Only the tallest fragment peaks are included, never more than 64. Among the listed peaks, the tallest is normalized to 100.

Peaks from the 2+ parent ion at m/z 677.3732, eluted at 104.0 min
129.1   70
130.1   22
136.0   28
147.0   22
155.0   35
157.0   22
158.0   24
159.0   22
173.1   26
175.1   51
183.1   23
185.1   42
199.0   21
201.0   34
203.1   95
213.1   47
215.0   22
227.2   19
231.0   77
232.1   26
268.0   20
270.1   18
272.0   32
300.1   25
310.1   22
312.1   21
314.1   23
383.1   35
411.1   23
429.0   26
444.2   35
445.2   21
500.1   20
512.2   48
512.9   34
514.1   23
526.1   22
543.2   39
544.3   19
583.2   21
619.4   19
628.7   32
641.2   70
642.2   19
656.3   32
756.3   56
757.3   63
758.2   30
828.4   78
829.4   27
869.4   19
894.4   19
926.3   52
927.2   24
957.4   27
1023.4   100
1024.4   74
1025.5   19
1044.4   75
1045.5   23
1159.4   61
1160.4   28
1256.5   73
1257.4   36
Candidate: PPDSEATLVLVGR
Match probability: 99%
PTMs: none
Theoretical neutral mass: 1352.7300 Da
Precursor mass error: +1.4 ppm
Bonds covered: 11 of 12
Protein match: Band 3 anion transport protein (SLC4A1, P02730)
Measured neutral mass: 1352.732 Da
Cleavage: one end was not made by the enzyme
Residues whose order the peaks leave open: V11-G12
Ion assignments: 1023.4 -> b10+, 828.4 -> y8+, 1044.4 -> y10+, 1024.4 -> b10+ 13C, 1256.5 -> y12+, 757.3 -> y7+, 1159.4 -> y11+, 175.1 -> y1+, 543.2 -> y5+, 1257.4 -> y12+ 13C, 444.2 -> y4+, 628.7 -> y12++, 656.3 -> y6+, 758.2 -> y7+ 13C, 1160.4 -> y11+ 13C, 829.4 -> y8+ 13C, 957.4 -> y9+, 158.0 -> y1-NH3+, 1045.5 -> y10+ 13C, 314.1 -> y3-NH3+, 157.0 -> y1-H2O+, 526.1 -> b5+, 310.1 -> b3+, 215.0 -> y2-NH3+

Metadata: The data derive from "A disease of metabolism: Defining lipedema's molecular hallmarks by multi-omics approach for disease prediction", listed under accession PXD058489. Sample species: Homo sapiens. Sample details: run type: fraction series; material: subcutaneous adipose tissue; fraction: gel slice 1. Digest: trypsin. Instrument used: Orbitrap Fusion Lumos. Expect fragment mass errors of up to 0.5 m/z.